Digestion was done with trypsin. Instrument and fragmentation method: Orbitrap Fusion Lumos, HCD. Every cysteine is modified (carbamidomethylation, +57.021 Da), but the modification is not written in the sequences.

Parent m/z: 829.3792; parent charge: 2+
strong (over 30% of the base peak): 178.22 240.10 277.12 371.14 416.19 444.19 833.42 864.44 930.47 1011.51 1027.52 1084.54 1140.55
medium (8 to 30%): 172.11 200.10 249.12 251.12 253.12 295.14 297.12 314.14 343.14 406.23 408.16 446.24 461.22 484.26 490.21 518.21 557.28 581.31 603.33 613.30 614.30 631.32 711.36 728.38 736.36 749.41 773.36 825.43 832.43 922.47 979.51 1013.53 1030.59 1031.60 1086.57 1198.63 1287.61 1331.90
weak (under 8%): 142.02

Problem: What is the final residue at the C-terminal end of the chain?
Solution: Lysine (K)

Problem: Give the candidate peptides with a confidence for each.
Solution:
#1 (pyro)-QQMFEFDTK(gg)TSAK (prob. 95%)

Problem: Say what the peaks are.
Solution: 1011.51: y8 | 371.14: b3 | 1140.55: y9 | 864.44: y7 | 240.10: b2 | 1287.61: y10 | 749.41: y6 | 406.23: y4 | 518.21: b4 | 490.21: a4 | 343.14: a3 | 408.16: internal-MFE